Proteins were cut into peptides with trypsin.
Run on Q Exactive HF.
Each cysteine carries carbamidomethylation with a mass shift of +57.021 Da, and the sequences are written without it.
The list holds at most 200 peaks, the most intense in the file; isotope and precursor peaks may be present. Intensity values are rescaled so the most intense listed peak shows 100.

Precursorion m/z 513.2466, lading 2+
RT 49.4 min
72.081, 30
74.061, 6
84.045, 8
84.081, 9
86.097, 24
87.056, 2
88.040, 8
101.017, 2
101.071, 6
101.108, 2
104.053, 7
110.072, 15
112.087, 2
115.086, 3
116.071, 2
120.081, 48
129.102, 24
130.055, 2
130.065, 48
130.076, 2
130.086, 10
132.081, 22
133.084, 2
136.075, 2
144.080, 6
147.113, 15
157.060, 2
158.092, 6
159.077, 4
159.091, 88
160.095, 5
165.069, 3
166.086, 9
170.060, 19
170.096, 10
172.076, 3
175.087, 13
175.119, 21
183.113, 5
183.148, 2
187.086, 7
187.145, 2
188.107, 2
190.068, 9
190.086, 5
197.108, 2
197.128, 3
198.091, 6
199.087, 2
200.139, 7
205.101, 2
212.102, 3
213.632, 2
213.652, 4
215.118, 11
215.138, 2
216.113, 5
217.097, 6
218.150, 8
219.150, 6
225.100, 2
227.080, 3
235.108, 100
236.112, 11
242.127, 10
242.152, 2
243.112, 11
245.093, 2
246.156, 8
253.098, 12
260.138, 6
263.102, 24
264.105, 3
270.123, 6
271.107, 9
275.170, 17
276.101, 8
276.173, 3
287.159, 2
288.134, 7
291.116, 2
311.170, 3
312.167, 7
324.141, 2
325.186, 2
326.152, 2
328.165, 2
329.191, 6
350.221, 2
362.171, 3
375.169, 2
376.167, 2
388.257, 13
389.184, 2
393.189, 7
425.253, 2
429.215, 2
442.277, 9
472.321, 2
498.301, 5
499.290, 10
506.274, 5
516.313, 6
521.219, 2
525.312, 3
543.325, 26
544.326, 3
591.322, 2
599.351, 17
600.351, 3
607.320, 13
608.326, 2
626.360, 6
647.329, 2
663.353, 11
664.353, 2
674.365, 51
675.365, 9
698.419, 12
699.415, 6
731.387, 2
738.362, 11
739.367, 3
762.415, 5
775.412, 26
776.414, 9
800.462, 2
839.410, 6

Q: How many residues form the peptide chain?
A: It contains 8 residues.

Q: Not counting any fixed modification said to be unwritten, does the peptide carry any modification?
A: Yes: oxidation on M6.

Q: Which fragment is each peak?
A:
74.061,immonium T
86.097,immonium L/I
104.053,immonium M
112.087,immonium R-NH3
158.092,y1-NH3
159.091,immonium W
160.095,immonium W iso1
175.119,y1
246.156,y2
260.138,a2
270.123,b2-H2O
288.134,b2
329.191,y3-CH4SO
362.171,int TIM(ox)
376.167,y3-NH3
393.189,y3
442.277,y4-CH4SO
506.274,y4
543.325,y5-CH4SO
544.326,y5-CH4SO iso1
607.320,y5
608.326,y5 iso1
674.365,y6-CH4SO
675.365,y6-CH4SO iso1
738.362,y6
739.367,y6 iso1
775.412,y7-CH4SO
776.414,y7-CH4SO iso1
839.410,y7

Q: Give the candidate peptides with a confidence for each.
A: WTMTIM(ox)AR
Reliability: 90%
Other possibilities: none

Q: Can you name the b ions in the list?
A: b2.

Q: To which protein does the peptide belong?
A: Methanol dehydrogenase (Cytochrome) large subunit apoprotein (SAMN04488557_2193, A0A1I7NHC5, Hyphomicrobium facile), residues 308 to 315; it is shared, with other genes numbering 1.